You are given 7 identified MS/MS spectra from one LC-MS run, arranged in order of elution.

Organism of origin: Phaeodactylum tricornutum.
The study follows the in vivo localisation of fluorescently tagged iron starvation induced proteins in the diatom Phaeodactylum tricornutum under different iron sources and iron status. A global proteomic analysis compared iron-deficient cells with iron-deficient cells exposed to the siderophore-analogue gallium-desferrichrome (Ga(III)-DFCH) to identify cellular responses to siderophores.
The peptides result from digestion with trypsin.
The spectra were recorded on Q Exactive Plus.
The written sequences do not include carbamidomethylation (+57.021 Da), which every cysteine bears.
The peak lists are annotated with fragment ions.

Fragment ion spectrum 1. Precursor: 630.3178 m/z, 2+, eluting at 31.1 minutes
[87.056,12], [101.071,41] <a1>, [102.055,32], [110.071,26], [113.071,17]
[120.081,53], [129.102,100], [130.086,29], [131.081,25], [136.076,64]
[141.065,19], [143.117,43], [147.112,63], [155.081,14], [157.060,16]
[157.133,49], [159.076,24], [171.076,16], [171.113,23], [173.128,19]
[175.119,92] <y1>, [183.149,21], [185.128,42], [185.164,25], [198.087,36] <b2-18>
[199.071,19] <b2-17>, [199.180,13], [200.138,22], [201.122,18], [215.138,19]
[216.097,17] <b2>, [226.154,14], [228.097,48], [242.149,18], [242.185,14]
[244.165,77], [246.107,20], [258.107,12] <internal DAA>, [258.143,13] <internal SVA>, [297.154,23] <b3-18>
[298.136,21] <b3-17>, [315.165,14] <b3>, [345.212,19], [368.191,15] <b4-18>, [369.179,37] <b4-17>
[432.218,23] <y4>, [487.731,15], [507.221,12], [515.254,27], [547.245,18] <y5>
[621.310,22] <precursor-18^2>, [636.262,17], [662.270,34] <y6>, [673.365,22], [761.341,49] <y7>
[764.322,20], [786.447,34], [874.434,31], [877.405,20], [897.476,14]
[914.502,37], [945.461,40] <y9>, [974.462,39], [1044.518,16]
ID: QSVALVDDAADR
Confidence in the match: confident, 99%
Intensity explained: 29%
Bond coverage: 7 of 11
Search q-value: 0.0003
From protein: Uncharacterized protein (PHATRDRAFT_47966, B7G5I9)
Residues: 313-324
Protein's organism: Phaeodactylum tricornutum
Likely also present: ALTPLQEACEK/2 at m/z 630.32, with y1 (147.11), b2 (185.13), y4 (507.22), y5 (636.26), y6 (764.32), y7 (877.41), y8 (974.46)

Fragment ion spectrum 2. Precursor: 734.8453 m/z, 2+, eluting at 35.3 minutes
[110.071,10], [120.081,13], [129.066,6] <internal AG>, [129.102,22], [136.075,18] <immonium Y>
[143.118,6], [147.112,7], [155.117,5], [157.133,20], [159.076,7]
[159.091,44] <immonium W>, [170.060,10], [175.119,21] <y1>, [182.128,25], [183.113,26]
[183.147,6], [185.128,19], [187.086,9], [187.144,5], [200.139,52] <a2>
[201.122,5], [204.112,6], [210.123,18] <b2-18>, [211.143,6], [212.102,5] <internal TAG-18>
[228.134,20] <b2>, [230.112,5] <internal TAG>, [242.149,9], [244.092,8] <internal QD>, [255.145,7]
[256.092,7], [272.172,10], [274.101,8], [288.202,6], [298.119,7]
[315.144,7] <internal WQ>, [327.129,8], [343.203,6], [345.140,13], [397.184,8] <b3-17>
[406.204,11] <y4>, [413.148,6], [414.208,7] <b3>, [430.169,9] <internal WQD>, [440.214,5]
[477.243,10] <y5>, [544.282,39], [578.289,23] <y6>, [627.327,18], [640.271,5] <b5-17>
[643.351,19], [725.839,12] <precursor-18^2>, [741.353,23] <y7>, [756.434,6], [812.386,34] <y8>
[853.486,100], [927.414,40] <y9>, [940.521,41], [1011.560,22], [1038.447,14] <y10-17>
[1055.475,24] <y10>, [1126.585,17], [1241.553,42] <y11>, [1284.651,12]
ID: QVWQDAYTAGSSR
Confidence in the match: confident, 99%
Intensity explained: 45%
Bond coverage: 9 of 12
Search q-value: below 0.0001
From protein: Glucosidase 2 subunit beta (PHATR_54169, B5Y4U7)
Residues: 144-156
Protein's organism: Phaeodactylum tricornutum

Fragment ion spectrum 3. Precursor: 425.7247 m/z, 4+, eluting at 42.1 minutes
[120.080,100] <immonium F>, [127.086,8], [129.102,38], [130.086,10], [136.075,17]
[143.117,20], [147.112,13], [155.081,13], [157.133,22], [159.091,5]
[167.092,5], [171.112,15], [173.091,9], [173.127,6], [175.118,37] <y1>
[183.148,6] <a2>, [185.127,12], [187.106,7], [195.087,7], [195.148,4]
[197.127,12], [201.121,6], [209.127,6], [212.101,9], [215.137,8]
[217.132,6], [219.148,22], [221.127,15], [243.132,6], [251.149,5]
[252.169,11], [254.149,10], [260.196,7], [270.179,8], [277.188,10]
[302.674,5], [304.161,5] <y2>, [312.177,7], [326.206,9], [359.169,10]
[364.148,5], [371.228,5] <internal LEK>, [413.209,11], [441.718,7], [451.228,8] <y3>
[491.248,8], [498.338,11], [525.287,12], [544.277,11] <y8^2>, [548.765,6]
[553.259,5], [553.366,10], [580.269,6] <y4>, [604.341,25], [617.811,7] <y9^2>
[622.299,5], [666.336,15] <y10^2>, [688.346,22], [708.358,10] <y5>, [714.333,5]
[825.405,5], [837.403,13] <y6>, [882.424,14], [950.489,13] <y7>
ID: IPGTPFHLEKEFER
Confidence in the match: confident, 99%
Intensity explained: 31%
Bond coverage: 10 of 13
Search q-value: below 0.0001
From protein: Uncharacterized protein (PHATRDRAFT_46281, B7G0P6)
Residues: 268-281
Protein's organism: Phaeodactylum tricornutum

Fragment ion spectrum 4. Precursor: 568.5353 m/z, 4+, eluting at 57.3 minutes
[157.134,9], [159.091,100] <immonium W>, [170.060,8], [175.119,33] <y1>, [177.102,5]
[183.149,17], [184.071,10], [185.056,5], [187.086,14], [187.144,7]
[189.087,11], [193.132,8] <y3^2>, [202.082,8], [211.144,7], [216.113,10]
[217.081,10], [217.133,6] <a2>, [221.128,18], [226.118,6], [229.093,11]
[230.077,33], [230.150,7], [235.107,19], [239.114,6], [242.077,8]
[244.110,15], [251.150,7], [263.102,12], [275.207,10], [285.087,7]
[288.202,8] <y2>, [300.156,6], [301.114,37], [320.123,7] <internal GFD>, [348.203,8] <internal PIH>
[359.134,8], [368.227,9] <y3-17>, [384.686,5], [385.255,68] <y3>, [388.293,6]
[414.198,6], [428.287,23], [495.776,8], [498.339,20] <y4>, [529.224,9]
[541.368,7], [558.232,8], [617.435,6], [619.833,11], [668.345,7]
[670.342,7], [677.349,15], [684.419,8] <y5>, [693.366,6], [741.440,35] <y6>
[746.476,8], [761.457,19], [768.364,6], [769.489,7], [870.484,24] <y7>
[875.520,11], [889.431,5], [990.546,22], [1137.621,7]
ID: FPIHTGFDQDDKEGWLPLR
Confidence in the match: fairly confident, 90%
Intensity explained: 38%
Bond coverage: 7 of 18
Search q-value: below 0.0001
From protein: Uncharacterized protein (PTTT1_LOCUS13864, A0A8J9X341)
Residues: 88-106
Protein's organism: Phaeodactylum tricornutum

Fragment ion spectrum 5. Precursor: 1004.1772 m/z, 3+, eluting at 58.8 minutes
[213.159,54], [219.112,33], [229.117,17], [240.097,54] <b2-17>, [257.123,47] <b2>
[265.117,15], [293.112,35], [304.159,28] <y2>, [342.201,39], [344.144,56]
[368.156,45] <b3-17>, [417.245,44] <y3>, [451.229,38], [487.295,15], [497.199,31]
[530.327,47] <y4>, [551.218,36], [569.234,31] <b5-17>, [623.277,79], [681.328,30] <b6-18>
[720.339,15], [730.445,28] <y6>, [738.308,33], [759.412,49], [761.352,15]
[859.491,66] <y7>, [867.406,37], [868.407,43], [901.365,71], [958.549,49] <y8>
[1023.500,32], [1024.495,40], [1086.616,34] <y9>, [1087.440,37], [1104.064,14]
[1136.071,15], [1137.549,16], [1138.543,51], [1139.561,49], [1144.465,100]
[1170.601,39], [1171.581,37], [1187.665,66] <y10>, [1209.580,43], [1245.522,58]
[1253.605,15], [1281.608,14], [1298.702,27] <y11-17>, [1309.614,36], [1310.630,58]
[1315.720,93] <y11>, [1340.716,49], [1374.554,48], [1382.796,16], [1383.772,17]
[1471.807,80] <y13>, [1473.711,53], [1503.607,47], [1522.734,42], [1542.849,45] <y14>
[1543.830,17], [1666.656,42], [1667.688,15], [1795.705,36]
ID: QQQNSIQQQEQQAGVQTQVETVLLER
Confidence in the match: fairly confident, 90%
Intensity explained: 32%
Bond coverage: 12 of 25
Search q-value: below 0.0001
From protein: GYF domain-containing protein (PTTT1_LOCUS45594, A0A8J9SV53)
Residues: 479-504
Protein's organism: Phaeodactylum tricornutum

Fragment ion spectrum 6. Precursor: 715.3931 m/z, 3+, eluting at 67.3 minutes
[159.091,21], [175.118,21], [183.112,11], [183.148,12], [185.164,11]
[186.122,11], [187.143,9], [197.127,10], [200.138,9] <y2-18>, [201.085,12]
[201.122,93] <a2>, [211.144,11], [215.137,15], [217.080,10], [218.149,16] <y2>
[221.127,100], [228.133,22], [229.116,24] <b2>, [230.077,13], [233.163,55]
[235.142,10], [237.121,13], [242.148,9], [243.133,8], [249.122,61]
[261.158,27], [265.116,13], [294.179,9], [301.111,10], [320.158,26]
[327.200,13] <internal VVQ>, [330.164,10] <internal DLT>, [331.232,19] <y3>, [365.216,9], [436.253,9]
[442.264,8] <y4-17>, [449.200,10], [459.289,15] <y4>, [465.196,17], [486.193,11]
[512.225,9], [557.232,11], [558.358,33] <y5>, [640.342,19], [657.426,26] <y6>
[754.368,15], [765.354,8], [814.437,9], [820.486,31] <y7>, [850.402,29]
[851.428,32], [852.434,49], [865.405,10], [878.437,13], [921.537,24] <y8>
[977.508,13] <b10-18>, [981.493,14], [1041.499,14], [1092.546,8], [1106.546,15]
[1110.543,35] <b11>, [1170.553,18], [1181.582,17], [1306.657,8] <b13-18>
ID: DLQGGKPLADDLTYVVQIAK
Confidence in the match: fairly confident, 90%
Intensity explained: 30%
Bond coverage: 9 of 19
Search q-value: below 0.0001
From protein: Uncharacterized protein (PHATRDRAFT_42650, B7FP22)
Residues: 457-476
Protein's organism: Phaeodactylum tricornutum

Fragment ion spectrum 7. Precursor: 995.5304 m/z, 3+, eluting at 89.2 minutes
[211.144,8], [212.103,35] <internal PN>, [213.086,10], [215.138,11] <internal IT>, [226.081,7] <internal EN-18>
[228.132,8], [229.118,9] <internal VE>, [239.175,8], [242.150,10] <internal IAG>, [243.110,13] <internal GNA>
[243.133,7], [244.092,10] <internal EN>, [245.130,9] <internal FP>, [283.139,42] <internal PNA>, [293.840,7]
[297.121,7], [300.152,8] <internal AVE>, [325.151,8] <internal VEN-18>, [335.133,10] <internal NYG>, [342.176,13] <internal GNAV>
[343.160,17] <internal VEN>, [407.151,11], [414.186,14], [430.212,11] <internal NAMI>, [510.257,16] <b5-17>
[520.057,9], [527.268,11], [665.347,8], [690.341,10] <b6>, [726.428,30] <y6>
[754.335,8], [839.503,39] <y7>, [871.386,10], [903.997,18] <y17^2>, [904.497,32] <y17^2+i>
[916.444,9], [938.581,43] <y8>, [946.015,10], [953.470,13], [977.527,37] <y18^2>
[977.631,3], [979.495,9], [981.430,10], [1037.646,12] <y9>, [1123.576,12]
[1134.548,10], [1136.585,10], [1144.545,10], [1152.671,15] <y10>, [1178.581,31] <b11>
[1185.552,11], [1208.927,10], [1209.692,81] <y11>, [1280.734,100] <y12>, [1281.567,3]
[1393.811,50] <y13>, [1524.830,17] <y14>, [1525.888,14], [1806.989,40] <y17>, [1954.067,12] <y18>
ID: IAVENYGNAVFPNAMIAGDVVITHLLSR
Confidence in the match: fairly confident, 90%
Intensity explained: 75%
Bond coverage: 12 of 27
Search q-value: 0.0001
From protein: Phosphoadenosine phosphosulphate reductase domain-containing protein (PHATR_25956, B5Y5U1)
Residues: 74-101
Protein's organism: Phaeodactylum tricornutum